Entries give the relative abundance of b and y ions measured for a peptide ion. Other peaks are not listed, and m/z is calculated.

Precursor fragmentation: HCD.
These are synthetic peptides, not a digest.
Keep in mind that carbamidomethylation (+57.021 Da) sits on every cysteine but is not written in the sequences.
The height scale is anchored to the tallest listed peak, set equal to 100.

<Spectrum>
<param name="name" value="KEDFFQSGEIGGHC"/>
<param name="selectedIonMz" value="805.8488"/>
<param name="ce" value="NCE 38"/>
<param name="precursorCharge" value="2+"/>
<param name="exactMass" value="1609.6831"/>
<x>179.048 258.145 316.107 365.153 373.129 373.172 430.150 520.240 543.234 667.309 672.277 729.298 795.367 816.331 882.399 939.421 944.389 1068.463 1091.458 1238.526 1295.590 1353.553</x>
<int>38 17 100 2 33 21 82 11 35 7 5 15 4 24 2 3 3 6 7 3 2 3</int>
<label>"y1" "b2" "y2" "y7²⁺" "y3" "b3" "y4" "b4" "y5" "b5" "y6" "y7" "b6" "y8" "b7" "b8" "y9" "b9" "y10" "y11" "b12" "y12"</label>
</Spectrum>

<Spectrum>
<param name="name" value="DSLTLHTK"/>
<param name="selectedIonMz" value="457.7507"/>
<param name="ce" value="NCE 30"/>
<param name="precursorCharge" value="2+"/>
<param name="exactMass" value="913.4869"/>
<x>147.113 203.066 248.160 300.179 316.150 356.721 385.219 400.237 417.198 498.303 599.351 667.341 712.435 768.389 799.467</x>
<int>8 23 18 3 3 13 30 9 3 28 100 4 36 2 6</int>
<label>"y1" "b2" "y2" "y5²⁺" "b3" "y6²⁺" "y3" "y7²⁺" "b4" "y4" "y5" "b6" "y6" "b7" "y7"</label>
</Spectrum>

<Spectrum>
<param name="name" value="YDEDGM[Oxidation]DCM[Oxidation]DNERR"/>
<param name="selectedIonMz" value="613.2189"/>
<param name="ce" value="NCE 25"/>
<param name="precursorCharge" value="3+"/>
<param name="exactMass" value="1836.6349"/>
<x>166.114 175.119 279.098 287.656 345.170 408.140 418.688 498.703 523.167 556.216 574.306 629.734 658.245 715.758 780.280 837.793 842.251</x>
<int>1 1 45 2 1 8 1 9 4 9 1 4 43 48 100 70 1</int>
<label>"y2²⁺" "y1" "b2" "y4²⁺" "y5²⁺" "b3" "y6²⁺" "y7²⁺" "b4" "y8²⁺" "y4" "y9²⁺" "y10²⁺" "y11²⁺" "y12²⁺" "y13²⁺" "b7"</label>
</Spectrum>

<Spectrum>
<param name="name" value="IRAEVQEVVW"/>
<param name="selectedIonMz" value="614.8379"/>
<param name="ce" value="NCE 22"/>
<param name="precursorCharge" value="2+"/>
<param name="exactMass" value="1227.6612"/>
<x>205.097 304.166 413.725 463.259 512.793 532.277 569.341 697.399 826.442 925.510 1024.579</x>
<int>66 42 25 58 25 2 5 6 32 92 100</int>
<label>"y1" "y2" "b7²⁺" "b8²⁺" "b9²⁺" "y4" "b5" "b6" "b7" "b8" "b9"</label>
</Spectrum>

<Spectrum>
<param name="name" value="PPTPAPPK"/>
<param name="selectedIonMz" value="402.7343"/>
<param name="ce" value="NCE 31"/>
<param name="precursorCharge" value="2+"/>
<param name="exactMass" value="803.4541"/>
<x>147.113 195.113 244.166 255.158 296.160 305.682 341.218 354.208 393.213 412.255 464.250 509.308 561.303 610.356 658.356 707.409</x>
<int>5 6 28 8 11 1 90 10 5 5 100 37 4 12 1 33</int>
<label>"y1" "b2" "y2" "y5²⁺" "b3" "y6²⁺" "y3" "y7²⁺" "b4" "y4" "b5" "y5" "b6" "y6" "b7" "y7"</label>
</Spectrum>

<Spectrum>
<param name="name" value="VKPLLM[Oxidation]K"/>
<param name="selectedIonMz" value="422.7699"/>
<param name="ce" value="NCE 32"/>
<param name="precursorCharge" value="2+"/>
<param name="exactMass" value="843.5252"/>
<x>147.113 228.171 294.148 309.188 373.236 407.232 520.316 617.369</x>
<int>42 13 27 16 12 15 9 100</int>
<label>"y1" "b2" "y2" "y5²⁺" "y6²⁺" "y3" "y4" "y5"</label>
</Spectrum>

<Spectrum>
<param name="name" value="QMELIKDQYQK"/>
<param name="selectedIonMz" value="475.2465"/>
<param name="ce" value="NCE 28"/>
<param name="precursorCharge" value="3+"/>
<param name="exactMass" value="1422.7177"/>
<x>147.113 275.171 405.211 438.235 461.753 518.295 566.293 582.817 639.313 648.337 681.320 809.415 922.499</x>
<int>41 7 100 23 93 82 34 84 8 52 78 69 20</int>
<label>"y1" "y2" "y6²⁺" "y3" "y7²⁺" "y8²⁺" "y4" "y9²⁺" "b10²⁺" "y10²⁺" "y5" "y6" "y7"</label>
</Spectrum>

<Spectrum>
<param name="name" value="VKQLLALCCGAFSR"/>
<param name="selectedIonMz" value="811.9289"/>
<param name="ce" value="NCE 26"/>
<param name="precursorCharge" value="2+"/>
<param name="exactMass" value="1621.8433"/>
<x>175.119 228.171 262.151 356.229 409.219 469.313 480.257 537.278 582.397 653.434 698.347 762.395 766.519 857.339 926.549 970.423 1041.460 1086.580 1154.545 1214.638 1267.629 1395.687</x>
<int>7 19 12 26 9 18 2 9 31 28 20 36 20 65 7 65 100 3 59 9 42 31</int>
<label>"y1" "b2" "y2" "b3" "y3" "b4" "y4" "y5" "b5" "b6" "y12²⁺" "y13²⁺" "b7" "y7" "b8" "y8" "y9" "b9" "y10" "b11" "y11" "y12"</label>
</Spectrum>

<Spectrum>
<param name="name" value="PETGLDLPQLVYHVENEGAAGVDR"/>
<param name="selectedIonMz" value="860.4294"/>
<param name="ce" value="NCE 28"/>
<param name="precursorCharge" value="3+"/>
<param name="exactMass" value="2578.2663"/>
<x>175.119 227.103 290.146 328.150 385.172 446.236 498.256 517.273 613.283 627.297 645.331 708.829 726.367 732.380 758.363 774.374 781.914 814.905 823.420 846.436 878.934 888.417 903.457 927.461 951.478 967.978 984.003 1017.460 1041.516 1064.562 1098.058 1116.528 1126.569 1177.093 1241.614 1253.587 1326.694 1416.650 1515.719</x>
<int>16 77 2 26 10 5 16 6 28 13 12 17 20 13 4 7 8 7 2 7 2 12 3 100 6 3 37 26 38 5 9 17 23 50 9 14 2 15 3</int>
<label>"y1" "b2" "y2" "b3" "b4" "y4" "b5" "y5" "b6" "y12²⁺" "y7" "y13²⁺" "b7" "b13²⁺" "y14²⁺" "y8" "b14²⁺" "y15²⁺" "b8" "b15²⁺" "y16²⁺" "y9" "b16²⁺" "y17²⁺" "b9" "b17²⁺" "y18²⁺" "y10" "y19²⁺" "b10" "y20²⁺" "y11" "y21²⁺" "y22²⁺" "y23²⁺" "y12" "b12" "y13" "y14"</label>
</Spectrum>

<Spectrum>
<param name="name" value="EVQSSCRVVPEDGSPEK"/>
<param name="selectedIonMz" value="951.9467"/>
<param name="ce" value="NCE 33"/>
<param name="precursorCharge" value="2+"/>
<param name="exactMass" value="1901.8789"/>
<x>147.113 229.118 276.155 357.177 373.208 460.240 517.262 632.289 686.830 730.346 761.331 773.862 837.891 847.373 858.384 878.894 887.425 946.441 957.452 1045.510 1056.521 1271.605 1386.632 1443.653 1459.685 1530.685 1546.717 1756.781</x>
<int>16 3 8 3 100 9 55 16 1 1 3 6 14 6 87 1 10 11 6 98 2 12 46 6 2 32 3 3</int>
<label>"y1" "b2" "y2" "b3" "y3" "y4" "y5" "y6" "y12²⁺" "y13²⁺" "y7" "y14²⁺" "y15²⁺" "b7" "y8" "b16²⁺" "y16²⁺" "b8" "y9" "b9" "y10" "b11" "b12" "b13" "y13" "b14" "y14" "b16"</label>
</Spectrum>

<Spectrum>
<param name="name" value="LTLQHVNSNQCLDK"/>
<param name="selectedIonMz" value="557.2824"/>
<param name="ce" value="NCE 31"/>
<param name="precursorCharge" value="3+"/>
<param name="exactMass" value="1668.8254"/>
<x>147.113 215.139 262.140 375.224 535.254 593.341 607.783 663.313 671.812 728.354 777.356 778.878 864.388 978.431 1077.499 1214.558</x>
<int>29 39 22 10 20 3 64 35 12 68 10 100 17 46 32 22</int>
<label>"y1" "b2" "y2" "y3" "y4" "b5" "y10²⁺" "y5" "y11²⁺" "y12²⁺" "y6" "y13²⁺" "y7" "y8" "y9" "y10"</label>
</Spectrum>

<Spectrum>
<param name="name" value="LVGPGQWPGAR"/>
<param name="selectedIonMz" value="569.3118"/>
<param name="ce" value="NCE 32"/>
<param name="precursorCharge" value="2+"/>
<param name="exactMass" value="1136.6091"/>
<x>175.119 213.160 246.156 270.181 293.658 303.178 357.688 367.234 386.198 400.230 424.255 434.725 463.236 512.770 552.314 586.310 714.368 738.393 771.390 868.442 925.464 1024.532</x>
<int>7 25 1 8 1 6 2 1 1 95 1 71 70 9 1 62 11 1 30 23 100 4</int>
<label>"y1" "b2" "y2" "b3" "y5²⁺" "y3" "y6²⁺" "b4" "y7²⁺" "y4" "b5" "y8²⁺" "y9²⁺" "y10²⁺" "b6" "y5" "y6" "b7" "y7" "y8" "y9" "y10"</label>
</Spectrum>